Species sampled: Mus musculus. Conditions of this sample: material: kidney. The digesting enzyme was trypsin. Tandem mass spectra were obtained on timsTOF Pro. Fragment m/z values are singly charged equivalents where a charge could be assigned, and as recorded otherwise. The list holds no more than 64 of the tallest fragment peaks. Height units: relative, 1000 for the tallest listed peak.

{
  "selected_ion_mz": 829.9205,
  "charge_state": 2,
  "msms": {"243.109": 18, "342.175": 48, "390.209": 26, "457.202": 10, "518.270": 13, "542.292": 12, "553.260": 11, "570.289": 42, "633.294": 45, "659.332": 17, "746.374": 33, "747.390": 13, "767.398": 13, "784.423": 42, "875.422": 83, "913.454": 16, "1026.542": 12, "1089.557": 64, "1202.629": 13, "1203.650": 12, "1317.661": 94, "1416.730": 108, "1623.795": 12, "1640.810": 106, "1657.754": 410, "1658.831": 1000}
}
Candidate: NQVDLK[hydroxyisobutyryl]ELDQSQR
Conf.: 90%
Molecular formula: C68H115N21O27
Monoisotopic mass: 1657.8271 Da
Explained intensity: 76%
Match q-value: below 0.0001
Protein: Na(+)/H(+) exchange regulatory cofactor NHE-RF3 (Pdzk1, Q9JIL4)
Protein positions: 98-110
Order not fixed by the main ion series: N1-Q2, S11-R13
Peaks accounted for: 390.21 is y3; 518.27 is y4; 633.29 is y5; 746.37 is y6; 875.42 is y7; 1089.56 is y8; 1202.63 is y9; 1317.66 is y10; 659.33 is y10^2; 1416.73 is y11; 243.11 is b2; 342.18 is b3; 457.20 is b4; 570.29 is b5; 784.42 is b6; 913.45 is b7; 1026.54 is b8; 553.26 is b5-NH3; 767.40 is b6-NH3; 542.29 is a5; 1658.83 is p